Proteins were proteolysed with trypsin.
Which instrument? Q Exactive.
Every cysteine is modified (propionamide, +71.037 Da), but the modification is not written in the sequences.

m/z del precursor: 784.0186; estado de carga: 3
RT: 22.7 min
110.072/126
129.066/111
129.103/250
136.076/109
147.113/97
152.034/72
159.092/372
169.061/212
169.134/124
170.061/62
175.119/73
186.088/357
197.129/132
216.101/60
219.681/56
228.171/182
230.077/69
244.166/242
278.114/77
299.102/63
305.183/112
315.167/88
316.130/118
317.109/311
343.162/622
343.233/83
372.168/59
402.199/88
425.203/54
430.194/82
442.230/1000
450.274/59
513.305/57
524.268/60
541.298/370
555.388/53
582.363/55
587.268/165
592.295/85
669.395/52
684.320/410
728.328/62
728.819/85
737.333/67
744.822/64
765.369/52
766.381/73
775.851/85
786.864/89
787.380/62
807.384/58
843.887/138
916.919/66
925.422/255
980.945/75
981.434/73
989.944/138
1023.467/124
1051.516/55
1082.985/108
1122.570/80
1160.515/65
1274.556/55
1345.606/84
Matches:
1. GQWEYNVQANHSESQGTEGTK (firm, 99%)
Modified residues: none | Elemental formula: C98H144N30O38 | Calculated monoisotopic mass: 2349.0258 Da | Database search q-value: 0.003 | Measured neutral mass: 2349.034 Da | Specificity: one end was not made by the enzyme | Order taken from the database: G1-Q2, S12-E13, S14-Q15, G16-E18, G19-T20
Peak identities:
110.072 Imm-H
129.103 y1-H2O
136.076 Imm-Y
147.113 y1
159.092 Imm-W
169.061 b2-NH3
186.088 b2
305.183 y3
372.168 b3
592.295 y6
728.328 y14-H2O(2+)
728.819 y14-NH3(2+)
737.333 y14(2+)
786.864 y15(2+)
807.384 y8
843.887 y16(2+)
916.919 y17-NH3(2+)
925.422 y17(2+)
980.945 y18-H2O(2+)
981.434 y18-NH3(2+)
989.944 y18(2+)
1023.467 y10
1082.985 y19(2+)
1160.515 y11
1274.556 y12
1345.606 y13